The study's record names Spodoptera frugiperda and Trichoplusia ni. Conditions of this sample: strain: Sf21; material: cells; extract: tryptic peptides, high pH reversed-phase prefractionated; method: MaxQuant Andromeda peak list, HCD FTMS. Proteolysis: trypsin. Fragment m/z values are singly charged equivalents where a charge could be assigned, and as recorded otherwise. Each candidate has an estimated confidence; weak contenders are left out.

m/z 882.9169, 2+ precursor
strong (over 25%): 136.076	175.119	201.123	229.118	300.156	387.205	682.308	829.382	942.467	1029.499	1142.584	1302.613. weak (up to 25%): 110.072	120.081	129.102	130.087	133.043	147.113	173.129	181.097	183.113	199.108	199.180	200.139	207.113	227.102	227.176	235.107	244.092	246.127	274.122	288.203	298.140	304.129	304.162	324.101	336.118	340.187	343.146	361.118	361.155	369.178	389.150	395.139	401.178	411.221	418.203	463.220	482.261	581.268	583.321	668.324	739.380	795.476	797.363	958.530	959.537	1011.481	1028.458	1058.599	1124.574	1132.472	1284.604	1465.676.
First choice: DLAYC[Carbamidomethyl]LSLFTYNER
Confidence: more likely than not
Lower-ranked matches: DIAYC[Carbamidomethyl]LSLFTYNER - less likely
The I/L forms fit the peaks equally well.
Observed mass: 1763.819 Da
Peak annotations for the first candidate: b2+ at 229.118, y8+ at 1029.499, b3+ at 300.156, a2+ at 201.123, y10+ at 1302.613, y6+ at 829.382, y9+ at 1142.584, Imm-Y at 136.076, y1+ at 175.119, y7+ at 942.467, y5+ at 682.308, int. C[Carbamidomethyl]L at 274.122, y11+ at 1465.676, Imm-C(cam) at 133.043, int. YC[Carbamidomethyl] at 324.101, y4+ at 581.268, int. C[Carbamidomethyl]L-CO at 246.127, Imm-F at 120.081, int. AYC[Carbamidomethyl] at 395.139, int. AY-CO at 207.113, y3+ at 418.203, y3-NH3+ at 401.178, y2+ at 304.162, y10-H2O+ at 1284.604, int. C[Carbamidomethyl]LS-H2O at 343.146, y8-H2O+ at 1011.481, int. AY at 235.107, b4+ at 463.220, int. C[Carbamidomethyl]LS at 361.155, y9-H2O+ at 1124.574, int. NE at 244.092